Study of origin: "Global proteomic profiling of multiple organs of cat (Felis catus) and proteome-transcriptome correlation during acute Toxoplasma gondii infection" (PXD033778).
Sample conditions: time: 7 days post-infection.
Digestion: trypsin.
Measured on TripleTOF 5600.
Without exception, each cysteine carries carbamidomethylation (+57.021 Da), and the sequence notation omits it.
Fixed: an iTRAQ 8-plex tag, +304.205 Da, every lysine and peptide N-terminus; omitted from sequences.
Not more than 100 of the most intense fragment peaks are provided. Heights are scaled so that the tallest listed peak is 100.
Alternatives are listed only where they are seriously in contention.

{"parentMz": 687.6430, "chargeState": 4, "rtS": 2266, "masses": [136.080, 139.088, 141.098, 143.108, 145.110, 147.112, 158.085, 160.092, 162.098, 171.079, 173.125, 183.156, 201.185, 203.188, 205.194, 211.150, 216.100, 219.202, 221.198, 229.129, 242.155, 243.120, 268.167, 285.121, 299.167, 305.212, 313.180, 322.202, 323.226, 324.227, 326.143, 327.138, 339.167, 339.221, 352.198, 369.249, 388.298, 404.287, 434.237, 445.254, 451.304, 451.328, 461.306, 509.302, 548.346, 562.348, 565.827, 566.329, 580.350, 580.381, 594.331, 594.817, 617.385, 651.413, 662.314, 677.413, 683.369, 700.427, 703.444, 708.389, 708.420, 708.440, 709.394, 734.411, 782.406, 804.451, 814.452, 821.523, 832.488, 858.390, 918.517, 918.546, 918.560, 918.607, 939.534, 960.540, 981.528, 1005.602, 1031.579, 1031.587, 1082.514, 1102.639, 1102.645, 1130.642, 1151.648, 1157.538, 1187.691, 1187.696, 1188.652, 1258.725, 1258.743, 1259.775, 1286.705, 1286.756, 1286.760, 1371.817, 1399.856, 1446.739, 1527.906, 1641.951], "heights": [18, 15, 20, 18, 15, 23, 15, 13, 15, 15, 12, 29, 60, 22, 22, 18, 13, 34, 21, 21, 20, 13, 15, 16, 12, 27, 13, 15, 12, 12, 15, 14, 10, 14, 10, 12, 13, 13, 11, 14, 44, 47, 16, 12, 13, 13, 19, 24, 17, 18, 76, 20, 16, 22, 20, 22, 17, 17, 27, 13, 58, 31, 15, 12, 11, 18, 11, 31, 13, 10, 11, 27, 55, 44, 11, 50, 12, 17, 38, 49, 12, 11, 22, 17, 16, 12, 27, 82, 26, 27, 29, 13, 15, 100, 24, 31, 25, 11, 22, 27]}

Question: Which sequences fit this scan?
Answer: RLEEQAVGVIQNTSPLGAEK [0.99]

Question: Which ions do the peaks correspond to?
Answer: [(580.350, "y2"), (708.420, "y4"), (918.560, "y6"), (1005.602, "y7"), (461.306, "b1"), (703.444, "b3"), (832.488, "b4"), (960.540, "b5"), (1031.579, "b6"), (1130.642, "b7"), (565.827, "b7++"), (1187.691, "b8"), (594.331, "b8++"), (1286.756, "b9"), (700.427, "b10++"), (1527.906, "b11"), (1641.951, "b12"), (562.348, "y2-H2O"), (1258.743, "a9"), (268.167, "internal PLG"), (369.249, "internal VGVI"), (305.212, "tag ion"), (566.329, "b7++ iso1")]